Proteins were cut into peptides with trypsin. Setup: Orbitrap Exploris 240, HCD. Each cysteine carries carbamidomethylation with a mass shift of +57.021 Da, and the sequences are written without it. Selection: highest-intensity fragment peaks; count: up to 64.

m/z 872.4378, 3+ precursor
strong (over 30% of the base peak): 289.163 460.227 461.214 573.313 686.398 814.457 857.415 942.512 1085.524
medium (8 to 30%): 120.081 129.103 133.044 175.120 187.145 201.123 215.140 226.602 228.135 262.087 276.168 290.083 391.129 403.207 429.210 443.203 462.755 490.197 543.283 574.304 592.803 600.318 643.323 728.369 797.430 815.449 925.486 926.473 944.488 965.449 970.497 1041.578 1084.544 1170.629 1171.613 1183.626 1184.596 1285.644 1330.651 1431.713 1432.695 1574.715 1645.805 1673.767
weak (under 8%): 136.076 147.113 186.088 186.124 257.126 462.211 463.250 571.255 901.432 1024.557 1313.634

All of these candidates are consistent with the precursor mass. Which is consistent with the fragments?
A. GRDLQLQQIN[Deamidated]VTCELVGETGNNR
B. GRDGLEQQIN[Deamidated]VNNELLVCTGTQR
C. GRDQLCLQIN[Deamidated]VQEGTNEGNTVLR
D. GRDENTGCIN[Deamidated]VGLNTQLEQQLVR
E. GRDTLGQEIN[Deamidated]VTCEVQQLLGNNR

E.

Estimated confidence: very high, 98%
Annotation: Imm-C(cam) 133.044; y1 175.120; internal-GQ 186.088; internal-TL-CO 187.145; internal-VT 201.123; internal-TL 215.140; internal-VQ 228.135; internal-QQ 257.126; internal-TC 262.087; y2 289.163; internal-CE 290.083; internal-TCE 391.129; y3 403.207; b8++ 429.210; y4-NH3 443.203; y4 460.227; y8-NH3++ 463.250; internal-VTCE 490.197; b5 543.283; y5 573.313; b11++ 592.803; b6 600.318; b12++ 643.323; y6 686.398; b7 728.369; y7-NH3 797.430; y7 814.457; b8 857.415; b16++ 901.432; y8-NH3 925.486; y8 942.512; b17++ 965.449; b9 970.497; y9-NH3 1024.557; y9 1041.578; y19-H2O++ 1084.544; b10 1085.524; y10 1170.629; b11 1184.596; b12 1285.644; y11-NH3 1313.634; y11 1330.651; y12 1431.713; b14 1574.715; y14 1645.805; b15 1673.767